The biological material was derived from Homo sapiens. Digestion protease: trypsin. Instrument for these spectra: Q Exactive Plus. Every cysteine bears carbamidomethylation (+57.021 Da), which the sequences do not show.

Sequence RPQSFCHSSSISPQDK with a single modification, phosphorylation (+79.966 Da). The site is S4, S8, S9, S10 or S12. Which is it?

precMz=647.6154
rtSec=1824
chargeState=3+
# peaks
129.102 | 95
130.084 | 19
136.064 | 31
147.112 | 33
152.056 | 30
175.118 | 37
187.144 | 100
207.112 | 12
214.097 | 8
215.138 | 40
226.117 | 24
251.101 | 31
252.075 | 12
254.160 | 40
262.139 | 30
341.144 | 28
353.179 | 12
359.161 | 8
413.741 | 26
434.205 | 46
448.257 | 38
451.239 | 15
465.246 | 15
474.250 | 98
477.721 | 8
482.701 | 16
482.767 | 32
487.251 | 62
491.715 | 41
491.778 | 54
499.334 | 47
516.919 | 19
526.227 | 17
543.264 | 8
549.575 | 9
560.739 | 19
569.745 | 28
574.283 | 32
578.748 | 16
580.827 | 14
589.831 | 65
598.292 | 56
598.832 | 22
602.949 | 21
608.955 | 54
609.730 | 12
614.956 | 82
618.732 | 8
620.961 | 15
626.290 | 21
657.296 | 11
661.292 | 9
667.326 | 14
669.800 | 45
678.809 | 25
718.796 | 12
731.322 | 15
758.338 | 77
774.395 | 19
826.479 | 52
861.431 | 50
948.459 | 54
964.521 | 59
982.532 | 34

The modification is assigned to S4: RPQS(+79.97)FCHSSSISPQDK. It is S4, and not S8, that fits y10²⁺ at 543.264 and y9 at 948.459. The signal assigned to y10²⁺ at 543.264, y8 at 861.431 and y9 at 948.459 is compatible with S4 and not with S9. Localization to S4 is in line with y7 at 774.395, y8 at 861.431 and y9 at 948.459; localization to S10 is not.

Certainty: secure
Labelled peaks: 129.102 [y1-H2O] | 614.956 [p-H3PO4³⁺] | 758.338 [b6-H3PO4] | 487.251 [y4] | 948.459 [y9] | 861.431 [y8] | 491.715 [b8-H3PO4²⁺] | 254.160 [b2] | 147.112 [y1] | 574.283 [y5] | 262.139 [y2] | 341.144 [int(PQD)] | 678.809 [b12-H3PO4²⁺] | 774.395 [y7] | 130.084 [y1-NH3] | 578.748 [b10-H3PO4²⁺] | 451.239 [b4-H3PO4] | 731.322 [y13-H3PO4²⁺] | 718.796 [b12-H2O²⁺] | 618.732 [b10-H2O²⁺] | 543.264 [y10²⁺]